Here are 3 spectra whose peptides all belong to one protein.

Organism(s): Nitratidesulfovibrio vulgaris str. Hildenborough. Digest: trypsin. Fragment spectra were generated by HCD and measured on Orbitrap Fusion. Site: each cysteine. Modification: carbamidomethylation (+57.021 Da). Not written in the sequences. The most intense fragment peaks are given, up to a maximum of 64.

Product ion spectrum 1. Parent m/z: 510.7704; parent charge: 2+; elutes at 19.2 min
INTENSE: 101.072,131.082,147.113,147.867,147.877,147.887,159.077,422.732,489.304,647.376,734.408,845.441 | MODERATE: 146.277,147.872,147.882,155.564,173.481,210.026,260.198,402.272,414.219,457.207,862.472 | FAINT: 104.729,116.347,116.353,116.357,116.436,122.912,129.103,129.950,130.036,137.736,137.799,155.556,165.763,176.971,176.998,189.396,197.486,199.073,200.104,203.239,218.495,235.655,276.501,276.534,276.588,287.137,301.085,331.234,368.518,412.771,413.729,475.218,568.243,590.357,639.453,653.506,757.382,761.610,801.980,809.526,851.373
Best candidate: SAQSGTSAALK (firm, 99%)
Identified fragments: 101.072 imm. Q | 129.103 y1-H2O+ | 131.082 a2+ | 147.113 y1+ | 159.077 b2+ | 200.104 int AQ | 260.198 y2+ | 287.137 b3+ | 331.234 y3+ | 402.272 y4+ | 422.732 y9-H2O++ | 489.304 y5+ | 590.357 y6+ | 647.376 y7+ | 734.408 y8+ | 845.441 y9-NH3+ | 862.472 y9+

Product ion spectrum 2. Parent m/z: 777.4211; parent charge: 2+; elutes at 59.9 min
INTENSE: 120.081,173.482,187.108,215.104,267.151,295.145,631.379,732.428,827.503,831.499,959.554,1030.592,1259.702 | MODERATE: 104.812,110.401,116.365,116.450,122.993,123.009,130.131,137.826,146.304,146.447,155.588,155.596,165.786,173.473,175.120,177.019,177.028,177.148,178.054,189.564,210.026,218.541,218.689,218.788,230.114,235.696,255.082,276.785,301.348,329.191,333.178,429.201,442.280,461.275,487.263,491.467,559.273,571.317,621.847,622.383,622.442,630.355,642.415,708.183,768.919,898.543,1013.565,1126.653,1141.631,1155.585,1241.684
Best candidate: FFTQAQVTAVKGEK (firm, 99%)
Identified fragments: 120.081 imm. F | 230.114 int TQ | 267.151 a2+ | 295.145 b2+ | 333.178 y3+ | 461.275 y4+ | 571.317 y11-NH3++ | 621.847 y12-NH3++ | 630.355 y12++ | 631.379 y6+ | 732.428 y7+ | 831.499 y8+ | 959.554 y9+ | 1013.565 y10-NH3+ | 1030.592 y10+ | 1141.631 y11-NH3+ | 1241.684 y12-H2O+ | 1259.702 y12+

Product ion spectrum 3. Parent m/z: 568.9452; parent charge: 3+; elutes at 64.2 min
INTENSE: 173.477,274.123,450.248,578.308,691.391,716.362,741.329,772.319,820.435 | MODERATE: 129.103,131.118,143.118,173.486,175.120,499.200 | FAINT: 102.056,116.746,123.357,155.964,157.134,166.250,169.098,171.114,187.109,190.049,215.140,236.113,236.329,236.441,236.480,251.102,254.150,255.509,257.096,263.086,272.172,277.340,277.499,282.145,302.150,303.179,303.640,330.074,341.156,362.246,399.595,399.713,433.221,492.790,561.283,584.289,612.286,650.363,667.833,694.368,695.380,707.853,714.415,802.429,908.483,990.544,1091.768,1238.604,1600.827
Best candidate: LCPPSCGLEIQFQR (firm, 99%)
Identified fragments: 102.056 imm. E | 143.118 int GL-CO | 171.114 int GL | 175.120 y1+ | 274.123 b2+ | 282.145 int PPS | 303.179 y2+ | 433.221 y3-NH3+ | 450.248 y3+ | 499.200 int PPSCG | 561.283 y4-NH3+ | 578.308 y4+ | 612.286 int PPSCGL | 667.833 y11++ | 691.391 y5+ | 707.853 y12-NH3++ | 716.362 y12++ | 772.319 b7+ | 802.429 y6-H2O+ | 820.435 y6+ | 990.544 y8+

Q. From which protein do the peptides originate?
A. Heterodisulfide reductase, putative (DVU_0848, Q72DT1).

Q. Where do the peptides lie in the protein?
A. LCPPSCGLEIQFQR (51-64), FFTQAQVTAVKGEK (73-86), SAQSGTSAALK (394-404).

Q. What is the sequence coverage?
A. 39 of 412 residues covered (9%).